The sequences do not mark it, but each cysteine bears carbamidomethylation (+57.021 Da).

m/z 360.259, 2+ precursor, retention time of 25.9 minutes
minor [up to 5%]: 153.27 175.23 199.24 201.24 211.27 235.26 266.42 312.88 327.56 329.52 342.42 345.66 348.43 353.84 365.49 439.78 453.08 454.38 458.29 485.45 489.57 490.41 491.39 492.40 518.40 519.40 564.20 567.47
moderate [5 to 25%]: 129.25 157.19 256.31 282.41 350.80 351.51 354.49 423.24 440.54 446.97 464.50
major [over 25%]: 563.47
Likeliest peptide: GVVVVIK[Label:13C(6)]
Estimated confidence: 0.98
Explained intensity: 66%
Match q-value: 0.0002
Species: Homo sapiens
Neutral mass: 718.503 Da
Assignments:
129.25: a2
153.27: y1
157.19: b2
256.31: b3
266.42: y2
282.41: y5^2+
351.51: prec-H2O^2+
365.49: y3
454.38: b5
464.50: y4
563.47: y5
567.47: b6

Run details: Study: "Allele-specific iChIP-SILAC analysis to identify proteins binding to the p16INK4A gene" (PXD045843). Species sampled: Homo sapiens. Recorded for this sample: strain: HCT116; material: cells; treatment: anti-FLAG immunoprecipitation (iChIP of p16INK4A locus). Proteins were digested with trypsin. The spectra come from LTQ Orbitrap Velos, and fragmentation was by CID. Low-resolution MS/MS; allow 0.5 m/z on fragment masses.